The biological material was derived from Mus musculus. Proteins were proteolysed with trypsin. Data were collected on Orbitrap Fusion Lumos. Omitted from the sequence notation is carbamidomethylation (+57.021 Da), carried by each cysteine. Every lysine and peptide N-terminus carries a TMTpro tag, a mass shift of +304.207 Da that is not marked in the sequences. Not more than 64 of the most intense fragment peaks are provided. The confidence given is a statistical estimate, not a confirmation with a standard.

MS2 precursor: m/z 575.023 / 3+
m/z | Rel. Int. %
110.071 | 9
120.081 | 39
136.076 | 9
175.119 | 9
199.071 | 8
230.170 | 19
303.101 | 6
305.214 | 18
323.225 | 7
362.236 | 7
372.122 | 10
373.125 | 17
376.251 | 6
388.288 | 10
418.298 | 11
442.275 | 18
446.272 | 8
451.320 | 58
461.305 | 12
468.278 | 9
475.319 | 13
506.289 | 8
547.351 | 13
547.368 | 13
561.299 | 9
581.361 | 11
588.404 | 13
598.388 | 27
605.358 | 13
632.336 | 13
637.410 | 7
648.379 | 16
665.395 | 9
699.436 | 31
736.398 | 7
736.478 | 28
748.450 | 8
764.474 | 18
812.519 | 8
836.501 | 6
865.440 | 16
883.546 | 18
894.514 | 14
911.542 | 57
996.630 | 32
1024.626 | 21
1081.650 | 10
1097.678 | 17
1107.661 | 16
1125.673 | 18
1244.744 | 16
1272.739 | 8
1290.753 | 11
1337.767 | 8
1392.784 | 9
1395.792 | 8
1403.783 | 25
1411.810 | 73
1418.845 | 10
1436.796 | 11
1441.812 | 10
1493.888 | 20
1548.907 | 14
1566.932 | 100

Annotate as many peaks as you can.
120.08: Imm-F, 305.21: cleaved tag, 451.32: y1, 581.36: y2-17, 598.39: y2, 637.41: a3, 648.38: b3-17, 699.44: y3, 736.48: a4, 764.47: b4, 812.52: y4, 883.55: a5, 894.51: b5-17, 911.54: b5, 996.63: a6, 1024.63: b6, 1097.68: a7, 1107.66: b7-18, 1125.67: b7, 1244.74: y8-18, 1272.74: b8

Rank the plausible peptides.
1. RGFVFITFK (prob. 99%)

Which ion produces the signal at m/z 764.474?
What appears at m/z 764.474 is b4, namely the first 4 residues (RGFV), charge 1+.

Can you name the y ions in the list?
y1, y2, y3 and y4.

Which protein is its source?
Heterogeneous nuclear ribonucleoprotein A/B (Hnrnpab, Q99020), residues 200 to 208.

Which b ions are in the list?
b4, b5, b6, b7 and b8.